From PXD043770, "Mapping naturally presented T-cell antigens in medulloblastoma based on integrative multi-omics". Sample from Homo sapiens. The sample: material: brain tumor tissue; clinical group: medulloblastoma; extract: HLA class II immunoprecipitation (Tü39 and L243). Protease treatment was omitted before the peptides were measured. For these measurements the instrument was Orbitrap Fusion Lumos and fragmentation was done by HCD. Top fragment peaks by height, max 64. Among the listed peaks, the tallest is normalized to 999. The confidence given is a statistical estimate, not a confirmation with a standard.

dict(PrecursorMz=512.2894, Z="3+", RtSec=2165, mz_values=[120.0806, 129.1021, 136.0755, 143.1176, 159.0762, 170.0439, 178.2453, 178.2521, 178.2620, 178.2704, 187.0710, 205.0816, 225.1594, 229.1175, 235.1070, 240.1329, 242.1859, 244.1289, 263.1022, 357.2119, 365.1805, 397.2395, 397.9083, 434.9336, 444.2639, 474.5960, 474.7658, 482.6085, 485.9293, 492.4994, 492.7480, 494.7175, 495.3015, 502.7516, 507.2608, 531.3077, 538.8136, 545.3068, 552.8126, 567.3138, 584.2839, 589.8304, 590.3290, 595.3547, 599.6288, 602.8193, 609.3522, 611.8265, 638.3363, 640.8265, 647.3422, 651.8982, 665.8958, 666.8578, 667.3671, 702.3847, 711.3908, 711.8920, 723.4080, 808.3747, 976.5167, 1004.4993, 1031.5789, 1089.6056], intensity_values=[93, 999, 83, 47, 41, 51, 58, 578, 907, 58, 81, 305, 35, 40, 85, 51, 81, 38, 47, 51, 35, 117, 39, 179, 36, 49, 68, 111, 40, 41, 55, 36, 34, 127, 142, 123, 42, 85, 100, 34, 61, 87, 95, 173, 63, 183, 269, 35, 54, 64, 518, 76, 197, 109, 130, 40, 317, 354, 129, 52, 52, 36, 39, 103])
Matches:
* LKDFSTKRQIIDA [99%]
Mods: none
Monoisotopic mass: 1533.8515 Da
Error: -3.3 ppm
Assignments: 120.0806 immonium F; 187.0710 y2-H2O; 205.0816 y2; 225.1594 b2-NH3; 242.1859 b2; 244.1289 b4-NH3^2; 357.2119 b3; 474.5960 y12^3; 552.8126 b9^2; 589.8304 y10^2; 590.3290 y10^2+i; 609.3522 b10^2; 638.3363 y11-H2O^2; 647.3422 y11^2; 665.8958 b11^2; 702.3847 y12-H2O^2; 711.3908 y12^2; 711.8920 y12^2+i; 723.4080 b12^2; 1031.5789 y9